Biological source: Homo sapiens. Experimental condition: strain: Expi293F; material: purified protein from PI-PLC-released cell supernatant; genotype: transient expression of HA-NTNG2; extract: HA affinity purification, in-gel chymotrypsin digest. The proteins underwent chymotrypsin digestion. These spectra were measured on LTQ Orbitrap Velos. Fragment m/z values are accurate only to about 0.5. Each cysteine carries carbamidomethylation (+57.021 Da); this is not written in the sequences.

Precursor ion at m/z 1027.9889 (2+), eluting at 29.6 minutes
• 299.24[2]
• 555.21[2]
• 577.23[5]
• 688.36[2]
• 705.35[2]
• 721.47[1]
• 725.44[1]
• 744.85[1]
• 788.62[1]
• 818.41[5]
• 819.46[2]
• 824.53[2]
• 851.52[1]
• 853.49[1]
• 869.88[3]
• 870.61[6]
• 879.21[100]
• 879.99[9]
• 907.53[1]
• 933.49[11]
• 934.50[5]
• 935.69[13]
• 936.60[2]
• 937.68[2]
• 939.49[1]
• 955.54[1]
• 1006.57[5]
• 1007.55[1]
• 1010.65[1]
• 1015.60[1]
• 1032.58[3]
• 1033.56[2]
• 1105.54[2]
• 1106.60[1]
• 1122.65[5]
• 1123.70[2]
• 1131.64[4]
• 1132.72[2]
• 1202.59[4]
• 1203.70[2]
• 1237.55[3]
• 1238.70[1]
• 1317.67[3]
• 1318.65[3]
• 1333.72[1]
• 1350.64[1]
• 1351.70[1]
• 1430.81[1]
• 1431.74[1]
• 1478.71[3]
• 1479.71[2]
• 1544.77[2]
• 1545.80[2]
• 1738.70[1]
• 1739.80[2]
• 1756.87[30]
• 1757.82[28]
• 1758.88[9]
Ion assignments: y6 (577.23); y7 +Q (705.35); y8 +L (818.41); y9 +D (933.49); y10 +V (1032.58); y11 +V (1131.64); y12 +A (1202.59); y13 +D (1317.67); y17 (1756.87); y17(2+) (879.21); y18(2+) +I (935.69); b3 +NAI (299.24); b8 (853.49); b11 +AVV (1122.65); b12 +D (1237.55); b14 +LQ (1478.71); y17-H2O(2+) (869.88); b10-NH3 (1006.57); b11-NH3 (1105.54); y8 M+1 (819.46); y9 M+1 (934.50); b10-NH3 M+1 (1007.55); y10 M+1 (1033.56); b11-NH3 M+1 (1106.60); b11 M+1 (1123.70); y11 M+1 (1132.72); y12 M+1 (1203.70); b12 M+1 (1238.70); y13 M+1 (1318.65); b14 M+1 (1479.71); y17 M+1 (1757.82)
Assignment: NAIPDNLDAVVDLQGGGHSY (confident, 99%)
Mods: none | Formula: C88H135N25O32 | Calculated monoisotopic mass: 2053.9705 Da | Error: -3.5 ppm | Explained intensity: 82% | Cleavages seen: 10 of 19 | Source protein: 72 kDa type IV collagenase (MMP2, P08253) | Neutral mass: 2053.963 Da | Stretches of unproven order: N1-A2, P4-L7, G15-Y20